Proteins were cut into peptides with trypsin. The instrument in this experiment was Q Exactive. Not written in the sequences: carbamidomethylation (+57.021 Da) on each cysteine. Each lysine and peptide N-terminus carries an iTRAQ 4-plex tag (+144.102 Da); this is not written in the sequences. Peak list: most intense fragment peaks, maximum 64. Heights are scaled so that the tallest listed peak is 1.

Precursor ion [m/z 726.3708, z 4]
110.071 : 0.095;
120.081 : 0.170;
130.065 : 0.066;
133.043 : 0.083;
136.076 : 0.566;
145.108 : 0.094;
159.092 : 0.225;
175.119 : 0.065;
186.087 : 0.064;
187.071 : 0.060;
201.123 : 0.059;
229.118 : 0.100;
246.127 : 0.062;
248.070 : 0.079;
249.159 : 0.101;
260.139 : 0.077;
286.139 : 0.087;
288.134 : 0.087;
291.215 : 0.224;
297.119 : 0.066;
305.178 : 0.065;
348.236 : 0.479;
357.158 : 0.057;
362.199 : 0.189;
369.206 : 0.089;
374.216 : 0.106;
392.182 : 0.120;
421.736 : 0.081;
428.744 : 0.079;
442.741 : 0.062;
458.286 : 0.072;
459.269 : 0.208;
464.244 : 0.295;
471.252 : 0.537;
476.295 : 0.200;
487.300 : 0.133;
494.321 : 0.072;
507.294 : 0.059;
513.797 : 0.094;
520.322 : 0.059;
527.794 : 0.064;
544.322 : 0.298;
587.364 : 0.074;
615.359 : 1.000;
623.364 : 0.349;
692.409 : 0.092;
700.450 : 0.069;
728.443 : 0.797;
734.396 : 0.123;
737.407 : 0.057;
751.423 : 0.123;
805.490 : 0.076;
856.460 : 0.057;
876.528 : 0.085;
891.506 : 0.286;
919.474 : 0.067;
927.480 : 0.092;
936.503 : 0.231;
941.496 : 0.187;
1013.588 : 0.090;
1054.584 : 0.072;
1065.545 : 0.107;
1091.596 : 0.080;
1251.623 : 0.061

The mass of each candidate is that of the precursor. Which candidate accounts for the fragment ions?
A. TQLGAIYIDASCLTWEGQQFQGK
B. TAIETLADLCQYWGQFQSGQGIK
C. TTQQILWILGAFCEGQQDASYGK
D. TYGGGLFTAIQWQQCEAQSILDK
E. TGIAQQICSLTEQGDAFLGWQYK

TQLGAIYIDASCLTWEGQQFQGK, option A. b and y ions matched to peaks: 14 for A, 1 for B, 2 for C, 2 for D and 3 for E.

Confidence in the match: 99%
Peaks accounted for: 120.081 imm. F, 133.043 imm. C(cam), 136.076 imm. Y, 145.108 tag ion, 159.092 imm. W, 186.087 internal GQ, 187.071 internal DA, 201.123 internal ID-28, 229.118 internal ID, 248.070 internal SC, 260.139 internal TW-28, 288.134 internal TW, 291.215 y1, 348.236 y2, 374.216 b2, 392.182 internal YID, 458.286 y3-18, 459.269 y3-17, 476.295 y3, 487.300 b3, 544.322 b4, 587.364 a5, 615.359 b5, 623.364 y4, 700.450 a6, 728.443 b6, 734.396 y5-17, 751.423 y5, 891.506 b7, 919.474 y7-17, 936.503 y7, 1065.545 y8, 1251.623 y9